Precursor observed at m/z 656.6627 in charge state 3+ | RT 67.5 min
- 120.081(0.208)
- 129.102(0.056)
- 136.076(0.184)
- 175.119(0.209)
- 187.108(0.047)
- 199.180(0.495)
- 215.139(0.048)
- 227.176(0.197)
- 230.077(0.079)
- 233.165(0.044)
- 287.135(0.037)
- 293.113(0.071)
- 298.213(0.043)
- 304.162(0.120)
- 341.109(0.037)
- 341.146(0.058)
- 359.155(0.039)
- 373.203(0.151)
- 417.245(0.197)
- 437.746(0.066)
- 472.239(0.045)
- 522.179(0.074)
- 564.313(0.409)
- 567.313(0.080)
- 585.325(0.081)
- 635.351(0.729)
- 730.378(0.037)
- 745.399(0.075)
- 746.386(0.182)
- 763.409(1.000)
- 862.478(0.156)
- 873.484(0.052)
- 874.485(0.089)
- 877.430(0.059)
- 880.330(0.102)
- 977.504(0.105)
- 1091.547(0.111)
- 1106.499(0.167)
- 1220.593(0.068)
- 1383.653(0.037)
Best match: LIAGTEYENDVQAFIER, 0.99
Modifications: none | Elemental formula: C87H134N22O30 | Matched intensity: 89% | Bond coverage: 13 of 16 | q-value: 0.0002 | Observed mass: 1966.966 Da
Assigned peaks: y1 +R = 175.119 | y2 +E = 304.162 | y3 +I = 417.245 | y4 +F = 564.313 | y5 +A = 635.351 | y6 +Q = 763.409 | y7 +V = 862.478 | y8 +D = 977.504 | y9 +N = 1091.547 | y10 +E = 1220.593 | y11 +Y = 1383.653 | b2 +LI = 227.176 | b3 +A = 298.213 | b6 +GTE = 585.325 | b8 +YE = 877.430 | b10 +ND = 1106.499 | y2-NH3 = 287.135 | y6-H2O = 745.399 | y6-NH3 = 746.386 | y6-H2O^2 = 373.203 | b6-H2O = 567.313 | b7-H2O = 730.378 | a2 = 199.180 | internal ND = 230.077 | internal EY = 293.113 | internal AGTE = 359.155 | internal YEND = 522.179 | immonium F = 120.081 | immonium Y = 136.076

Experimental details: The protease here was trypsin. Setup: Orbitrap Exploris 480, HCD.